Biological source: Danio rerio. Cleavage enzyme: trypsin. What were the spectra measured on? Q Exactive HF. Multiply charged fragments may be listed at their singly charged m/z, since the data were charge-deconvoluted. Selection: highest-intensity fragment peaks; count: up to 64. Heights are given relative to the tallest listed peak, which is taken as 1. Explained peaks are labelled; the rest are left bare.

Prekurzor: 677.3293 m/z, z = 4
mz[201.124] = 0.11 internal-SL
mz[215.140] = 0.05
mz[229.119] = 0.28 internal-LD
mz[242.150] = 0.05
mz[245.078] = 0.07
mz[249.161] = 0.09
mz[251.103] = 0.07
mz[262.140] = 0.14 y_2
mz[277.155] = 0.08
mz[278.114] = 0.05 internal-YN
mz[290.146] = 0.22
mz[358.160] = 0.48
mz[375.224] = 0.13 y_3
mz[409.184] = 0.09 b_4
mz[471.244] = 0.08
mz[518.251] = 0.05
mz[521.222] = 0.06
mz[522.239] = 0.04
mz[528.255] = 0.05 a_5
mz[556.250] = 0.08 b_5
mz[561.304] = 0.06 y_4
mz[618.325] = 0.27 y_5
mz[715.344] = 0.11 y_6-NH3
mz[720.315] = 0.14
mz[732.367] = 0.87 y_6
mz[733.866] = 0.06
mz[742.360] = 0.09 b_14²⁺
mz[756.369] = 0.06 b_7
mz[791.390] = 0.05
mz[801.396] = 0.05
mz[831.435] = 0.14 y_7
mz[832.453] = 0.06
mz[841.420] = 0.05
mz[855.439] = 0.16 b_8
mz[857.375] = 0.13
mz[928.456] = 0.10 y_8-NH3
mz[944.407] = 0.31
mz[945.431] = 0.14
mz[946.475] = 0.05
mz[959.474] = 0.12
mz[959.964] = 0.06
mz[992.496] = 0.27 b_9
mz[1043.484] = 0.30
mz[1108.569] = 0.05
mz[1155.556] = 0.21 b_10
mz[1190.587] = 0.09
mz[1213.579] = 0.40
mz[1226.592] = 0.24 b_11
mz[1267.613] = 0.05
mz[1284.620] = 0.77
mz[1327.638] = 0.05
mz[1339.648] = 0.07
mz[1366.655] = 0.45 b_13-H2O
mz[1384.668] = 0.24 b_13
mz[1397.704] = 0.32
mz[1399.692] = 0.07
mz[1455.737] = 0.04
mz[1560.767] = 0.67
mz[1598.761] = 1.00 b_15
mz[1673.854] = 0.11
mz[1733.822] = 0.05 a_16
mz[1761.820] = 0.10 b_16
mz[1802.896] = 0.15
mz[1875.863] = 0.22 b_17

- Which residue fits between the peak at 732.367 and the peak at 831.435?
  Observed 99.068, residue mass 99.068, matched to valine (V).

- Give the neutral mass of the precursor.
  It comes to 2705.288 Da, via (m/z − 1.00728) × 4.

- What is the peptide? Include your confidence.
  AEAHFSLVHYAGTVDYNVNGWLDK
Reliability: confident

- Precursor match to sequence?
  Computed m/z 677.3291, giving +0.3 ppm error.

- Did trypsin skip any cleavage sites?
  No, none.